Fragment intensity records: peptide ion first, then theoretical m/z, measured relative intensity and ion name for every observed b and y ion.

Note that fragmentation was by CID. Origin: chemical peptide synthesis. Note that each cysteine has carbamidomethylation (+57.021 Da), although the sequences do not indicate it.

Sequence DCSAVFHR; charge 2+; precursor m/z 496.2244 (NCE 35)
175.1190 13 y1+
276.0649 26 b2+
279.6610 2 y4++
312.1779 26 y2+
315.1795 2 y5++
358.6956 9 y6++
363.0969 8 b3+
409.1685 2 b7++
434.1340 16 b4+
438.7109 90 y7++
459.2463 89 y3+
533.2025 15 b5+
558.3147 56 y4+
629.3518 44 y5+
680.2708 5 b6+
716.3839 100 y6+
817.3298 14 b7+

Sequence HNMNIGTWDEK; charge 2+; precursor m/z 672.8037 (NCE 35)
252.1091 38 b2+
276.1554 33 y2+
334.1527 1 b6++
368.1690 1 y6++
383.1496 8 b3+
391.1823 13 y3+
497.1925 15 b4+
535.2296 1 b9++
547.2527 1 y9++
577.2617 19 y4+
599.7509 3 b10++
604.2742 4 y10++
610.2766 46 b5+
667.2980 1 b6+
678.3093 3 y5+
735.3308 74 y6+
768.3458 15 b7+
848.4149 26 y7+
954.4250 15 b8+
962.4578 47 y8+
1069.4520 91 b9+
1093.4983 100 y9+
1198.4946 24 b10+
1207.5413 88 y10+

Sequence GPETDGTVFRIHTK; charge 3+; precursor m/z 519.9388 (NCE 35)
147.1128 1 y1+
155.0815 6 b2+
193.1133 1 y3++
248.1605 2 y2+
284.1241 10 b3+
327.7059 1 y5++
385.1718 5 b4+
385.2194 5 y3+
401.2401 2 y6++
450.7743 5 y7++
498.3035 2 y4+
500.1987 8 b5+
501.2982 42 y8++
529.8089 27 y9++
530.7565 6 b10++
557.2202 1 b6+
587.2986 40 b11++
587.3224 40 y10++
637.8462 100 y11++
654.4045 2 y5+
655.8280 3 b12++
658.2679 2 b7+
702.3675 93 y12++
706.3519 6 b13++
750.8939 1 y13++
757.3363 2 b8+
801.4730 1 y6+
904.4047 1 b9+
1001.5891 1 y8+
1058.6106 1 y9+
1060.5059 1 b10+
1173.5898 1 b11+
1173.6375 1 y10+

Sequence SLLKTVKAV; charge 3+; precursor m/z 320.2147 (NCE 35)
118.0863 8 y1+
159.1128 5 y3++
189.1234 1 y2+
201.1234 16 b2+
221.6548 1 b4++
259.1708 1 y5++
314.2074 9 b3+
321.7129 1 b6++
323.2183 1 y6++
379.7604 100 y7++
416.2867 3 y4+
421.2789 1 b8++
436.3024 13 y8++
442.3024 1 b4+
517.3344 2 y5+
543.3501 20 b5+
642.4185 1 b6+
645.4294 1 y6+

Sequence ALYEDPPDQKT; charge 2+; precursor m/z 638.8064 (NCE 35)
185.1284 1 b2+
248.1605 4 y2+
343.1794 1 y6++
348.1918 7 b3+
376.2191 5 y3+
400.6929 1 y7++
465.2142 1 y8++
477.2344 9 b4+
491.2460 2 y4+
546.7458 45 y9++
579.2773 3 b10++
588.2988 6 y5+
592.2613 62 b5+
603.2878 2 y10++
685.3515 100 y6+
689.3141 3 b6+
786.3668 2 b7+
800.3785 19 y7+
901.3938 8 b8+
929.4211 11 y8+
1029.4524 14 b9+
1092.4844 12 y9+
1157.5474 1 b10+
1205.5685 1 y10+

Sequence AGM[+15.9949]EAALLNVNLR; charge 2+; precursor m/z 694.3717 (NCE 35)
276.1013 4 b3+
288.2030 20 y2+
402.2459 34 y3+
405.1439 4 b4+
421.2664 1 y7++
476.1810 16 b5+
501.3144 23 y4+
547.2181 22 b6+
615.3573 100 y5+
630.3425 17 y11++
660.3021 45 b7+
728.4413 65 y6+
773.3862 61 b8+
841.5254 39 y7+
887.4291 12 b9+
912.5625 32 y8+
983.5997 7 y9+
986.4976 26 b10+
1100.5405 9 b11+
1112.6422 5 y10+
1213.6245 14 b12+
1259.6776 1 y11+